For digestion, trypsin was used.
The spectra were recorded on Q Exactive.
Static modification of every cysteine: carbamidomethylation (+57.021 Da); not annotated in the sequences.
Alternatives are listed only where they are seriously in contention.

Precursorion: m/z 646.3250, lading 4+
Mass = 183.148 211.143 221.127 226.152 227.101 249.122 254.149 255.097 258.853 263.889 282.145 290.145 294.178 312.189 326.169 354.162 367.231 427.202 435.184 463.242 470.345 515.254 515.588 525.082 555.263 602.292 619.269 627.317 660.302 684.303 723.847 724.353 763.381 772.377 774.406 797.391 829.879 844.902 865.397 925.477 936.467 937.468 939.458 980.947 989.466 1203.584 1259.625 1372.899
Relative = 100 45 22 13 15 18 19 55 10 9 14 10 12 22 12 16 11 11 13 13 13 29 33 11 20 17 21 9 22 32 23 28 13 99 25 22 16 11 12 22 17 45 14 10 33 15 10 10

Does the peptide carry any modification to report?
Yes. What should be reported: cyclisation to pyroglutamate on the N-terminus.

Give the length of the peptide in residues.
22 residues long.

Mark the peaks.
[(290.145, "y2"), (427.202, "y3"), (555.263, "y4"), (684.303, "y5"), (797.391, "y6"), (925.477, "y7"), (463.242, "y7^2+"), (1203.584, "y9"), (602.292, "y9^2+"), (723.847, "y11^2+"), (772.377, "y12^2+"), (515.254, "y12^3+"), (829.879, "y13^2+"), (865.397, "y14^2+"), (989.466, "y16^2+"), (282.145, "b3"), (980.947, "y16-17^2+"), (763.381, "b14-17^2+"), (254.149, "a3"), (294.178, "int PLT-18"), (312.189, "int PLT"), (435.184, "int TFAD"), (619.269, "int PKDYD"), (515.588, "y12^3+ iso1"), (724.353, "y11^2+ iso1")]

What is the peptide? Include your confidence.
(-17.03)-QGILPLTFADPKDYDKIEQHDR
Confidence: 99%

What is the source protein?
Aconitate hydratase A (acnA, A0A0K2G845), residues 674 to 695.